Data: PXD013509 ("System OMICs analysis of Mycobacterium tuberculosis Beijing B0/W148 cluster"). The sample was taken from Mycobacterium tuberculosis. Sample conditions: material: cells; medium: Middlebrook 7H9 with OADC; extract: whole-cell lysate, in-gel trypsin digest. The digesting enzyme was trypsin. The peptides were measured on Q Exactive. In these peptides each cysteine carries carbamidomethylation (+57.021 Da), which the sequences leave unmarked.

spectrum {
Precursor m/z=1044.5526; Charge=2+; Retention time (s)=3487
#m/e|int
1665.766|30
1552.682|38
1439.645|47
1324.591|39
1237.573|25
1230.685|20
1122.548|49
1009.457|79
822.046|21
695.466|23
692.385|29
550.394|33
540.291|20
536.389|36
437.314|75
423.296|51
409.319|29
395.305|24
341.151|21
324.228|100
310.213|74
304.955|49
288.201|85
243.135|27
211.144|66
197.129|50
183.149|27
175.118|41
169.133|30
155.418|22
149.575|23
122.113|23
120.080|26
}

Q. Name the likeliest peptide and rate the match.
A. VPLLLLDSDIPENEHDLR
Assignment confidence: 99%

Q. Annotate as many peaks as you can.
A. 175.118 y1, 288.201 y2, 540.291 y4, 1009.457 y8, 1122.548 y9, 1237.573 y10, 1324.591 y11, 1439.645 y12, 197.129 b2, 310.213 b3, 423.296 b4, 536.389 b5, 169.133 a2, 183.149 int(PL-CO), 211.144 int(PL), 324.228 int(PLL), 437.314 int(PLLL), 550.394 int(PLLLL)

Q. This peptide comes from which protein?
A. Glycogen phosphorylase (glgP, P9WMW1), residues 222 to 239.

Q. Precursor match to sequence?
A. Calculated m/z 1044.5522 implies an error of +0.4 ppm.

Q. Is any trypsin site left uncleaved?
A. None.

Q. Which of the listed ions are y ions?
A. y1, y2, y4, y8, y9, y10, y11 and y12.